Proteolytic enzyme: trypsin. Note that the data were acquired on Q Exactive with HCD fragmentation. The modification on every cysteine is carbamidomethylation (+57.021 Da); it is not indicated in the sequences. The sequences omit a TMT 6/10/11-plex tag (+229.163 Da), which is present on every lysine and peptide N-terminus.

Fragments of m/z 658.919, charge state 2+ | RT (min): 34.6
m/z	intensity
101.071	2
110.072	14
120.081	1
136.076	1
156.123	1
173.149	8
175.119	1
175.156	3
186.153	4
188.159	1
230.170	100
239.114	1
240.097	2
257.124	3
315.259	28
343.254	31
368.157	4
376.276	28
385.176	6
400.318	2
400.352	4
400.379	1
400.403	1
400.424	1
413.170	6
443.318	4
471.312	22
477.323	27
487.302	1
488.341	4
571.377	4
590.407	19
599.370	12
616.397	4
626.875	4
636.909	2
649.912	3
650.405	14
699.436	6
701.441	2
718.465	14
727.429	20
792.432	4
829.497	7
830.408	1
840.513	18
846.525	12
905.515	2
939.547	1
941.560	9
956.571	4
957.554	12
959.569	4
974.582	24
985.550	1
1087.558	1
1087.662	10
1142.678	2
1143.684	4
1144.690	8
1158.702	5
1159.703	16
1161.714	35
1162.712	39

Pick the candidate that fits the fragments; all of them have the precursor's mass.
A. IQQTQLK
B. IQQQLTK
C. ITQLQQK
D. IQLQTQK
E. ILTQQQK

It is B, IQQQLTK. How many b and y ions does each candidate match? 8 for A, 12 for B, 4 for C, 6 for D and 4 for E.

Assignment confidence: very strong, 99%
Assigned peaks: [(230.17, "tag ion"), (343.25, "b1"), (376.28, "y1"), (315.26, "a1"), (477.32, "y2"), (974.58, "y6"), (471.31, "b2"), (727.43, "b4"), (590.41, "y3"), (840.51, "b5"), (718.47, "y4"), (650.41, "prec-NH3++"), (599.37, "b3"), (957.55, "y6-NH3"), (846.53, "y5"), (941.56, "b6"), (829.50, "y5-NH3"), (699.44, "a4"), (443.32, "a2"), (956.57, "y6-H2O"), (571.38, "a3"), (649.91, "prec-H2O++"), (257.12, "int. QQ"), (101.07, "imm Q"), (701.44, "y4-NH3")]